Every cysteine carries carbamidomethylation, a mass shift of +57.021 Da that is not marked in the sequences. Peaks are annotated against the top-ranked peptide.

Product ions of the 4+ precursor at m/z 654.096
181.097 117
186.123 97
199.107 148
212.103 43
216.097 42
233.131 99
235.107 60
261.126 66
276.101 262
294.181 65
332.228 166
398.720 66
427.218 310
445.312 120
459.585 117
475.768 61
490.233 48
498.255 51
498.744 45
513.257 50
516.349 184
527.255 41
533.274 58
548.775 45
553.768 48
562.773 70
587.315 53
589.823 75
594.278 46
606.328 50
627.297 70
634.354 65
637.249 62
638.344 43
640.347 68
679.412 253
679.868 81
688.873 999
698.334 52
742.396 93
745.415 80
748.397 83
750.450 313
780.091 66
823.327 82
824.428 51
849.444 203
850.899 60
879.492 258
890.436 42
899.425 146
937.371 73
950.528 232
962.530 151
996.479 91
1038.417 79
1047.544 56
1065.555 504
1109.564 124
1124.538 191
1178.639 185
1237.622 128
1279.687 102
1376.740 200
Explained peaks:
mz,ion
332.228,y3
445.312,y4
516.349,y5
679.412,y6
750.450,y7
879.492,y8
950.528,y9
475.768,y9++
1065.555,y10
1178.639,y11
589.823,y11++
1279.687,y12
640.347,y12++
1376.740,y13
688.873,y13++
459.585,y13+++
745.415,y14++
742.396,y21+++
780.091,y22+++
276.101,b3
490.233,b5
890.436,b9
527.255,b10++
1124.538,b11
562.773,b11++
1237.622,b12
1047.544,y10-H2O
679.868,y13-H2O++
212.103,b3-CH4SO
553.768,b11-H2O++
181.097,int(PT-H2O)
186.123,int(GK)
199.107,int(PT)
216.097,int(TN)
233.131,int(M(+15.99)L-CO)
235.107,int(YA)
261.126,int(M(+15.99)L)
427.218,int(PTID)
498.255,int(PTIDA)
627.297,int(PTIDAE)
Rank 1: GAM(+15.99)LTNTGKYAIPTIDAEAYAIGKK
How sure: 99%
Formula: C116H189N29O37S
Calculated monoisotopic mass: 2612.3520 Da
Explained intensity: 77%
Backbone bonds with an ion: 17 of 24
Species: Homo sapiens
Neutral mass: 2612.355 Da
Order not fixed by the main ion series: G1-M3, N6-K9, G23-K25

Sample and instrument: The sample is from Homo sapiens. The sample: strain: HEK293T; material: cells. The proteins underwent trypsin digestion. Acquired with HCD fragmentation.